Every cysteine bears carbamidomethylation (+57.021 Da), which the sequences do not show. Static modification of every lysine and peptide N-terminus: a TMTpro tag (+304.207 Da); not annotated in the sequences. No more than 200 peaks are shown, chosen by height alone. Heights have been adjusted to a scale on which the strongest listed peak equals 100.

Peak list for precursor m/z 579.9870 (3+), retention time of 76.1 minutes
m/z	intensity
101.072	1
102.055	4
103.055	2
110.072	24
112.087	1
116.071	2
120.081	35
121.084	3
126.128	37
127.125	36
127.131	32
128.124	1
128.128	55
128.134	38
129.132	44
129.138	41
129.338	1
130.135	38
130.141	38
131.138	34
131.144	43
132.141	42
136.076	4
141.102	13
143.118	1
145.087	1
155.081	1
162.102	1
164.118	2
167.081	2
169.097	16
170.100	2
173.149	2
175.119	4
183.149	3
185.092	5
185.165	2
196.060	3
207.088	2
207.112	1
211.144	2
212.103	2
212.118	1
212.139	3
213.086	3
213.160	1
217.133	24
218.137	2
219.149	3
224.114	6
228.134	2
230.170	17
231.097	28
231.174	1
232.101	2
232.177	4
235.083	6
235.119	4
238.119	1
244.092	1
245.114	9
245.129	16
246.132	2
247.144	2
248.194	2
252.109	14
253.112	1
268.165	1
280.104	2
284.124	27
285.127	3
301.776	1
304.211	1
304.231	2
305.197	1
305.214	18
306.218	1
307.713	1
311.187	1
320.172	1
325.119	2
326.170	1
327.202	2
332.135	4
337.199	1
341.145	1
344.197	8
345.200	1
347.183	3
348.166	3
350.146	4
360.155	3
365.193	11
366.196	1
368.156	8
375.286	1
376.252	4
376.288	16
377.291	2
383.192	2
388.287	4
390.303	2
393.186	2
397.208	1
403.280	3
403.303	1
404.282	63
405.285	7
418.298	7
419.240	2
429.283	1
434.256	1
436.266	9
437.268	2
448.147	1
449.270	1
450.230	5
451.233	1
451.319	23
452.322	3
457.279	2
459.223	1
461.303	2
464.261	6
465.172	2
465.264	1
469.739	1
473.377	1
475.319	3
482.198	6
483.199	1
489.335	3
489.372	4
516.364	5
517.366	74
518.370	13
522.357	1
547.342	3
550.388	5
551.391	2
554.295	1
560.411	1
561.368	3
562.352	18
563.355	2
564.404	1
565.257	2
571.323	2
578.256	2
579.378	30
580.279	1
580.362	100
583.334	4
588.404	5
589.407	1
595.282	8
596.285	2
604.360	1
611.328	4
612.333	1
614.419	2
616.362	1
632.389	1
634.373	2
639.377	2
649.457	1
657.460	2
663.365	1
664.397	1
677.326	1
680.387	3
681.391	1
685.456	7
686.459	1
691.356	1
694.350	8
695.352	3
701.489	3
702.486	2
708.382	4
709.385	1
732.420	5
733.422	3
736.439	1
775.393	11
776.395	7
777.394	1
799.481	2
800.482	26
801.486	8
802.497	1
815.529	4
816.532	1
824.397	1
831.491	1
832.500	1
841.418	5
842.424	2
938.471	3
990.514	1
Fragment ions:
m/z 231.10: y_2
m/z 368.16: y_3
m/z 482.20: y_4
m/z 595.28: y_5
m/z 694.35: y_6
m/z 841.42: y_7
m/z 938.47: y_8
m/z 469.74: y_8++
m/z 404.28: b_1
m/z 517.37: b_2
m/z 614.42: b_3
m/z 685.46: b_4
m/z 800.48: b_5
m/z 213.09: y_2-H2O
m/z 350.15: y_3-H2O
m/z 465.17: y_4-NH3
m/z 578.26: y_5-NH3
m/z 677.33: y_6-NH3
m/z 824.40: y_7-NH3
m/z 376.29: a_1
m/z 489.37: a_2
m/z 657.46: a_4
m/z 141.10: internal-PA-CO
m/z 169.10: internal-PA
m/z 183.15: internal-LP-CO
m/z 185.17: internal-VI-CO
m/z 211.14: internal-LP
m/z 213.16: internal-VI
m/z 217.13: internal-PF-CO
m/z 219.15: internal-FV-CO
m/z 224.11: internal-NH-CO
m/z 228.13: internal-IN
m/z 235.12: internal-HP
m/z 245.13: internal-PF
m/z 247.14: internal-FV
m/z 252.11: internal-NH
m/z 284.12: internal-PAD
m/z 327.20: internal-VIN
m/z 344.20: internal-PFV
m/z 360.16: internal-DPF
m/z 365.19: internal-INH
m/z 397.21: internal-LPAD
m/z 457.28: internal-PFVI
m/z 459.22: internal-DPFV
m/z 464.26: internal-VINH
m/z 571.32: internal-PFVIN
m/z 708.38: internal-PFVINH
m/z 110.07: H immonium
m/z 120.08: F immonium
m/z 305.21: whole tag
m/z 126.13: reporter ion
m/z 127.13: reporter ion
m/z 127.13: reporter ion
m/z 128.12: reporter ion
m/z 128.13: reporter ion
m/z 128.13: reporter ion
m/z 129.13: reporter ion
m/z 129.14: reporter ion
m/z 130.14: reporter ion
m/z 130.14: reporter ion
m/z 131.14: reporter ion
m/z 131.14: reporter ion
m/z 132.14: reporter ion
m/z 121.08: F immonium 13C
m/z 170.10: internal-PA 13C
m/z 218.14: internal-PF-CO 13C
m/z 232.10: y_2 13C
m/z 246.13: internal-PF 13C
m/z 253.11: internal-NH 13C
m/z 285.13: internal-PAD 13C
m/z 306.22: whole tag 13C
m/z 345.20: internal-PFV 13C
m/z 366.20: internal-INH 13C
m/z 377.29: a_1 13C
m/z 405.29: b_1 13C
m/z 465.26: internal-VINH 13C
m/z 483.20: y_4 13C
m/z 518.37: b_2 13C
m/z 596.29: y_5 13C
m/z 686.46: b_4 13C
m/z 695.35: y_6 13C
m/z 709.39: internal-PFVINH 13C
m/z 801.49: b_5 13C
m/z 842.42: y_7 13C
Putative peptide: VLPADPFVINHPD
P(correct): 99%
Other candidates: none
Modifications: only the fixed ones | Formula: C75[13C]7H125N17[15N]2O22 | Precursor mass error: -1.7 ppm | Share of listed intensity explained: 70% | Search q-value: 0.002 | Neutral mass: 1736.939 Da

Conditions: Organism of origin: Arabidopsis thaliana. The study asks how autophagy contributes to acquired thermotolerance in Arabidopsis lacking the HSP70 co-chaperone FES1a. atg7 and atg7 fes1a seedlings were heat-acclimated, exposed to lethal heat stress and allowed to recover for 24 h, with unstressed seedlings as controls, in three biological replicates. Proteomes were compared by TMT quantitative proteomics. The sample: material: seedlings; medium: MS solid medium. The proteins had been digested by trypsin. Mass spectrometer: Q Exactive HF. Fragmentation method: HCD.